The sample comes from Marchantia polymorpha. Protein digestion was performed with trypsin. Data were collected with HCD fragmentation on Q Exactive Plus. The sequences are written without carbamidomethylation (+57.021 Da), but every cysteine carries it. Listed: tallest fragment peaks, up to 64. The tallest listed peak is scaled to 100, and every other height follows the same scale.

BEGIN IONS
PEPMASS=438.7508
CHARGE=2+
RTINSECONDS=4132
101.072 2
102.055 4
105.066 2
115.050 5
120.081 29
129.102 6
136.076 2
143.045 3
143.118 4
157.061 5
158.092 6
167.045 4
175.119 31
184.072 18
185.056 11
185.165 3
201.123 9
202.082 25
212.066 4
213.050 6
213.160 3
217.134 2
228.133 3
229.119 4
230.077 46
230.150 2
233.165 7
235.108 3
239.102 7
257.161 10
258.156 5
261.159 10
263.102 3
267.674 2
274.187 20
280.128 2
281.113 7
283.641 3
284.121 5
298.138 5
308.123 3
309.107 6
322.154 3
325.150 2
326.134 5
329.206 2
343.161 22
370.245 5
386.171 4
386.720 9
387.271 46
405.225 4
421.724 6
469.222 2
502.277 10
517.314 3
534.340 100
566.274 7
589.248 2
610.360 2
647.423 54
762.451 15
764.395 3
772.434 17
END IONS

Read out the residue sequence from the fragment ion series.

In neutral form, the 2+ precursor at m/z 438.7508 has a mass of 875.487 Da.

y-ion ladder, read starting at the C-terminus, from H2O plus a proton (19.018):
y1 175.119: +156.101 = R
y2 274.187: +99.068 = V
y3 387.271: +113.084 = L/I
y4 534.340: +147.069 = F
y5 647.423: +113.083 = L/I
y6 762.451: +115.028 = D
Remainder from the last y ion to MH+: 114.04 = N

b series, read from the N-terminus, starting from a proton (1.007):
b2 230.077: +229.070 = a gap, perhaps D + N
b3 343.161: +113.084 = L/I

Assigned peptide NDLFLVR, theoretical mass 875.487 Da. The masses do not tell L from I, so that choice is not read from the ladders.

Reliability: confident
Interpreted peaks:
120.08  immonium F
158.09  y1-NH3
175.12  y1
185.17  int(LV-CO)
201.12  int(DL-CO)
202.08  a2
212.07  b2-H2O
213.05  b2-NH3
213.16  int(LV)
229.12  int(DL)
230.08  b2
233.17  int(LF-CO)
257.16  y2-NH3
261.16  int(LF)
267.67  y4 2+
274.19  y2
325.15  b3-H2O
326.13  b3-NH3
343.16  b3
370.25  y3-NH3
387.27  y3
517.31  y4-NH3
534.34  y4
647.42  y5
762.45  y6